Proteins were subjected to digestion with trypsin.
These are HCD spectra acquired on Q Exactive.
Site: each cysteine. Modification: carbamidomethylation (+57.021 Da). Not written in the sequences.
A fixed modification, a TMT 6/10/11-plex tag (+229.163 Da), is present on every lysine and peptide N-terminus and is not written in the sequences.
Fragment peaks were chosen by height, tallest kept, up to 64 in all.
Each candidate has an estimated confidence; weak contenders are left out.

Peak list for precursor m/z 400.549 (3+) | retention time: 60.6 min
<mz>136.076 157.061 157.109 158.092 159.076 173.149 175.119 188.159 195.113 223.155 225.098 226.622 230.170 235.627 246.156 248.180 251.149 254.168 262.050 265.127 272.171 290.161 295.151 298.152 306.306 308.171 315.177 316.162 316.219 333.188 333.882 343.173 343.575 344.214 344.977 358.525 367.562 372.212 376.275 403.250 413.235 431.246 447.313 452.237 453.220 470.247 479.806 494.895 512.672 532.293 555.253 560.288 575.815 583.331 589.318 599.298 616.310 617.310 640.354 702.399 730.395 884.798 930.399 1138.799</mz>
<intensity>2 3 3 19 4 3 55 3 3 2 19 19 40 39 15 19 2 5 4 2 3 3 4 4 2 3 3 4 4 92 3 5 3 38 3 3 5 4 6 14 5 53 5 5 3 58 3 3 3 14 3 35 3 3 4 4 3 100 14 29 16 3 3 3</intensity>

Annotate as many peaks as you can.
175.119 = y1; 246.156 = y2; 333.188 = y3; 470.247 = y4; 235.627 = y4++; 583.331 = y5; 640.354 = y6; 344.214 = b1; 431.246 = b2; 560.288 = b3; 617.310 = b4; 730.395 = b5; 157.109 = y1-H2O; 158.092 = y1-NH3; 315.177 = y3-H2O; 316.162 = y3-NH3; 452.237 = y4-H2O; 453.220 = y4-NH3; 226.622 = y4-H2O++; 413.235 = b2-H2O; 599.298 = b4-H2O; 316.219 = a1; 403.250 = a2; 532.293 = a3; 589.318 = a4; 702.399 = a5; 159.076 = internal SA; 223.155 = internal LH-CO; 225.098 = internal HS; 251.149 = internal LH; 308.171 = internal GLH; 230.170 = tag ion

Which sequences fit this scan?
NSEGLHSAR (very strong)

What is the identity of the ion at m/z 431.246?
The ion observed at m/z 431.246 is b2. It represents the first 2 residues (NS), charge 1+.

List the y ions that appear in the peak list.
y1, y2, y3, y4, y5 and y6.

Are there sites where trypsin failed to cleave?
Missed cleavages: none.

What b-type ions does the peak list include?
b1, b2, b3, b4 and b5.